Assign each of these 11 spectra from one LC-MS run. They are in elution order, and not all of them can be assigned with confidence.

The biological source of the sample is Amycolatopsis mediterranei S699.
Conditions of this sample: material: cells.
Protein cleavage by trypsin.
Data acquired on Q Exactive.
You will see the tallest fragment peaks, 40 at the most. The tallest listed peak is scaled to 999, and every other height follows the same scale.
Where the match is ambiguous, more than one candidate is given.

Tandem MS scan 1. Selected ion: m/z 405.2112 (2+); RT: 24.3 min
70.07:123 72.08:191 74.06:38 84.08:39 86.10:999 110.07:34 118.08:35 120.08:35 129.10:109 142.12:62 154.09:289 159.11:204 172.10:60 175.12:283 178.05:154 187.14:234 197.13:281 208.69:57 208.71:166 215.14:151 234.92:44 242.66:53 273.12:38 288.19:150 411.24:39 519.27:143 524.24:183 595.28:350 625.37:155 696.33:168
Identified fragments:
* 74.06 = T immonium
* 86.10 = L/I immonium
* 175.12 = y1
* 187.14 = a2
* 197.13 = b2-H2O
* 215.14 = b2
* 273.12 = y2-NH3
* 524.24 = y4
* 595.28 = y5
* 696.33 = y6
Possible sequences:
1. ITAYADR (confidence 0.80)

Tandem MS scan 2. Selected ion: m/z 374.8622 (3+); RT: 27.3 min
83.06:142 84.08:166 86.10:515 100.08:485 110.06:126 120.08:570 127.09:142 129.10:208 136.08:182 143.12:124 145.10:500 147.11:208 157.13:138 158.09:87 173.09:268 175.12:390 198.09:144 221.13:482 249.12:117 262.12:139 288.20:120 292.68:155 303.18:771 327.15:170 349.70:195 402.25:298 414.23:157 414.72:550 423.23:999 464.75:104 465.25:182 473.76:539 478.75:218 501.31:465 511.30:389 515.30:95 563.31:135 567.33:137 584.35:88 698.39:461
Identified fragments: nothing assigned
Possible sequences: unidentified

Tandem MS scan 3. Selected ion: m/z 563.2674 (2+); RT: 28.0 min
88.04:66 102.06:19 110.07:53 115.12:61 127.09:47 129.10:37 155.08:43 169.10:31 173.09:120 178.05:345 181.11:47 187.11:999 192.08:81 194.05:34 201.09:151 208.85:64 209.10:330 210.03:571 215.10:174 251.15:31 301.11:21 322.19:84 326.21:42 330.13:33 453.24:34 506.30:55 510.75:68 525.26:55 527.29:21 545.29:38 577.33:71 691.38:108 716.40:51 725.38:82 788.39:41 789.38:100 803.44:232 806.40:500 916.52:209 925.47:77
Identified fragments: nothing assigned
Possible sequences: none found

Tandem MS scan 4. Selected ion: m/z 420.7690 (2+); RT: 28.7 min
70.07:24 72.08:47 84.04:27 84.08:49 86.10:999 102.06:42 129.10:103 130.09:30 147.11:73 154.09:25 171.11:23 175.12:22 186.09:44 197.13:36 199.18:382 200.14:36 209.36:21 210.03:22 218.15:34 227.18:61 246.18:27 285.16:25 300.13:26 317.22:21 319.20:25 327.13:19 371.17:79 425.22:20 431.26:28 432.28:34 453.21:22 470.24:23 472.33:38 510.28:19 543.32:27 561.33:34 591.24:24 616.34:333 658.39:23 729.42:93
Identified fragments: nothing assigned
Possible sequences: unassigned

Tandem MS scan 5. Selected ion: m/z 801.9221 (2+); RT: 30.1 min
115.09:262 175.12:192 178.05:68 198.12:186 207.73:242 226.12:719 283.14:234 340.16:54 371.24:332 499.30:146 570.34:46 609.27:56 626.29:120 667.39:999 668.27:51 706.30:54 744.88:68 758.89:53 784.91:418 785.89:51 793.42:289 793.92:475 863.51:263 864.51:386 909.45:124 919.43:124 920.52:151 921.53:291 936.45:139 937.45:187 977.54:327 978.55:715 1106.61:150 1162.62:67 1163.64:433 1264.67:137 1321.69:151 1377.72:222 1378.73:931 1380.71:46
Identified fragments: nothing assigned
Possible sequences: unidentified

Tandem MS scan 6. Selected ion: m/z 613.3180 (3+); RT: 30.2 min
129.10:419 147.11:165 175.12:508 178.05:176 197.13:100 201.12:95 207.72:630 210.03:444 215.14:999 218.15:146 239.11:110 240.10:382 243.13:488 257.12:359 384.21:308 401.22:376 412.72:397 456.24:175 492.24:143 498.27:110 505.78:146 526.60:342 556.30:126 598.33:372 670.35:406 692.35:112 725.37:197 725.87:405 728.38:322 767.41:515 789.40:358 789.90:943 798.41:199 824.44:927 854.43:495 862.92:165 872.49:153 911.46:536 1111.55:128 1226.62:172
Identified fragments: nothing assigned
Possible sequences: none found

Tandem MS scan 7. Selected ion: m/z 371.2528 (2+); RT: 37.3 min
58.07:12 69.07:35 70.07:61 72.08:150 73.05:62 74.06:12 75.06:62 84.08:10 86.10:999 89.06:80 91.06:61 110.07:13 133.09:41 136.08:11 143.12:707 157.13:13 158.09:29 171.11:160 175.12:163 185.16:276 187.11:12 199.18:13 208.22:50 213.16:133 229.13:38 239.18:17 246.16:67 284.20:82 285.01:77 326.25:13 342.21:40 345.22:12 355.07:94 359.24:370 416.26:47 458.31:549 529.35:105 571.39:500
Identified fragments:
* 72.08 = V immonium
* 86.10 = L/I immonium
* 143.12 = a2
* 158.09 = y1-NH3
* 171.11 = b2
* 175.12 = y1
* 185.16 = IV-CO internal
* 213.16 = IV internal
* 229.13 = y2-NH3
* 246.16 = y2
* 284.20 = b3
* 326.25 = IIV internal
* 342.21 = y3-NH3
* 359.24 = y3
* 458.31 = y4
* 571.39 = y5
Possible sequences:
1. GIIVLAR (confidence 0.80)

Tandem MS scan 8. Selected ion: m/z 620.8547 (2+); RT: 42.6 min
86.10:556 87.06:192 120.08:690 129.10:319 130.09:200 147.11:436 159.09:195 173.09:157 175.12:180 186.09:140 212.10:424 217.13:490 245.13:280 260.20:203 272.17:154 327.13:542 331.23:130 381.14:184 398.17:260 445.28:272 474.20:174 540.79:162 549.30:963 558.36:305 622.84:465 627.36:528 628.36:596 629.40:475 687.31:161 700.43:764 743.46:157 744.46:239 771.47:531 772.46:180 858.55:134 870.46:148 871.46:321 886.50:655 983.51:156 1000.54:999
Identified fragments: nothing assigned
Possible sequences: none found

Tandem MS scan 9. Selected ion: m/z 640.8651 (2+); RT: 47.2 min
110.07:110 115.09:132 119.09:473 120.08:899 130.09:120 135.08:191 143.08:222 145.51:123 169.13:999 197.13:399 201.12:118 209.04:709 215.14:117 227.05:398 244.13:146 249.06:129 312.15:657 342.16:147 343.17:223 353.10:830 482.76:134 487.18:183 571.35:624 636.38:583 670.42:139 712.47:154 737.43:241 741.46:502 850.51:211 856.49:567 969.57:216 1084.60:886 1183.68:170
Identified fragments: nothing assigned
Possible sequences: unknown

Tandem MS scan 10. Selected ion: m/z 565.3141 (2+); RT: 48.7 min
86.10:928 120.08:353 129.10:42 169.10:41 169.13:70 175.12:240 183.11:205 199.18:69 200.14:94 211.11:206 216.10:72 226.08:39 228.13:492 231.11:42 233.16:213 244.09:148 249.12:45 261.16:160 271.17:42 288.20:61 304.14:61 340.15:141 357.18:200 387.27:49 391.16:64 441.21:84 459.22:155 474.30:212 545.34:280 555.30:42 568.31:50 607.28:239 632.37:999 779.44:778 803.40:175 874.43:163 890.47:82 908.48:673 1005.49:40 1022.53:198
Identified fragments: nothing assigned
Possible sequences: not identified

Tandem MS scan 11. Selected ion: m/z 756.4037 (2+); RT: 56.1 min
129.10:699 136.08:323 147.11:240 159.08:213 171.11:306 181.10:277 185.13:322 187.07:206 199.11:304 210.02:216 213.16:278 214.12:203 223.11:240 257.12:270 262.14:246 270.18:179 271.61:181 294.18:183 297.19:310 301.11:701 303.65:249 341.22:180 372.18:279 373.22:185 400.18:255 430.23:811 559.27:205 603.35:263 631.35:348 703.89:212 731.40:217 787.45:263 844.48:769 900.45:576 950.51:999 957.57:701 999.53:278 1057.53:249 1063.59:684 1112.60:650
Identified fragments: nothing assigned
Possible sequences: no reliable match